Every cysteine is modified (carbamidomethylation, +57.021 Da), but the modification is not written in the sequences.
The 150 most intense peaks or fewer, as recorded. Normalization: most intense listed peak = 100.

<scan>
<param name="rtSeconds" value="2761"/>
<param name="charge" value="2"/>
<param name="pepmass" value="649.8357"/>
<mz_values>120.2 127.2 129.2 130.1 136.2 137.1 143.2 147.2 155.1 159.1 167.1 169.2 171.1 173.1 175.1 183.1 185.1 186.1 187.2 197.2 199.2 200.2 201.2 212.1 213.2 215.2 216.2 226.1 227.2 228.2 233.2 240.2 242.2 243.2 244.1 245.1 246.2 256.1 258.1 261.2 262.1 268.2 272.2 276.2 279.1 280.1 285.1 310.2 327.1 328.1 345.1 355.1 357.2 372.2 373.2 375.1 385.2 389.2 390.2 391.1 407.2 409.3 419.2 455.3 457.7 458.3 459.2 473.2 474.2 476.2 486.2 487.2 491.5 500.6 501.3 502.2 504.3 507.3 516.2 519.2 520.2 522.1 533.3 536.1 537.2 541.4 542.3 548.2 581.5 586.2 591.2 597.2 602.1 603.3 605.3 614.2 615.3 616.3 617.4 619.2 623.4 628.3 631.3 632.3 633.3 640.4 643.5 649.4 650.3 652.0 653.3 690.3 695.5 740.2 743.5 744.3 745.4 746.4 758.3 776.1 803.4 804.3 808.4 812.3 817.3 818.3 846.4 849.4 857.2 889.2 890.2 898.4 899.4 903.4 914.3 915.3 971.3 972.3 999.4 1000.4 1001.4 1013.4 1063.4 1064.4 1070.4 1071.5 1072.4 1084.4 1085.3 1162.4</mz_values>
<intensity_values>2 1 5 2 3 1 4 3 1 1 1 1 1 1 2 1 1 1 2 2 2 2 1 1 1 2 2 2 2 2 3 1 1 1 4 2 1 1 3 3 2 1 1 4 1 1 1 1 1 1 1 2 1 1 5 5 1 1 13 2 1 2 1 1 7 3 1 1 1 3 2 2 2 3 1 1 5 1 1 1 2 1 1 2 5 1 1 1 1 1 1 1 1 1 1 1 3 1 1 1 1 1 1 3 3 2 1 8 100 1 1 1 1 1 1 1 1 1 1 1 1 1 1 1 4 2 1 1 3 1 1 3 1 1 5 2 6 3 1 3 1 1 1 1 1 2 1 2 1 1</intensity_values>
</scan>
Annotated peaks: y1 175.1, y5 591.2, y7 817.3, y7 2+ 409.3, y8 914.3, y8 2+ 457.7, y9 971.3, y9 2+ 486.2, y10 1084.4, b2 215.2, b4 385.2, b2-H2O 197.2, b3-H2O 310.2, b7-H2O 690.3, a2 187.2, a4 357.2, y7 iso1 818.3, y8 iso1 915.3, y9 iso1 972.3, y10 iso1 1085.3
Match: LTLGPPEEAESR (98%)
Chemical formula: C55H91N15O21
Calculated mass: 1297.6514 Da
Mass error: +4.2 ppm
Matched intensity: 13%
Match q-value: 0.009
Order not shown by the fragments: L1-T2, P6-E7, E8-S11

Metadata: Sample organism: Exaiptasia diaphana. The protein sample was treated with trypsin for digestion. Run on Orbitrap Fusion Lumos, fragmented with HCD. Expect fragment mass errors of up to 0.5 m/z.